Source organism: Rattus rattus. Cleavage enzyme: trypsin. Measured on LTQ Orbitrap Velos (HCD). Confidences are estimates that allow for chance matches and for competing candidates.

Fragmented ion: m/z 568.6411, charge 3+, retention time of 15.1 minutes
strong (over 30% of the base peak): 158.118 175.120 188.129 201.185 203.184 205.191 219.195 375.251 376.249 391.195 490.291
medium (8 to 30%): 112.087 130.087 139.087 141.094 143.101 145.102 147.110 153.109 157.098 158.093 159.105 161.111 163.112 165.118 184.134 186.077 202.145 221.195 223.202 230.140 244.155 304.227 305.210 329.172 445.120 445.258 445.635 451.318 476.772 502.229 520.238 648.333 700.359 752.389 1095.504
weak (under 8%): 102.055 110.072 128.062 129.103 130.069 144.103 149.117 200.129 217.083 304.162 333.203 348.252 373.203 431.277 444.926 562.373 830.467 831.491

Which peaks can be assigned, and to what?
102.055 imm(E); 112.087 imm(R-NH3); 158.093 y1-NH3; 175.120 y1; 304.162 y2; 305.210 whole tag; 348.252 a1; 376.249 b1; 391.195 y3; 476.772 y5++; 490.291 b2; 502.229 y4-H2O; 520.238 y4; 752.389 b4

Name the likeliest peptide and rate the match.
1. [+304.2054]-ANFDK[+304.2054]ESER (firm)

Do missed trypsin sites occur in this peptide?
The count is 1, after K5.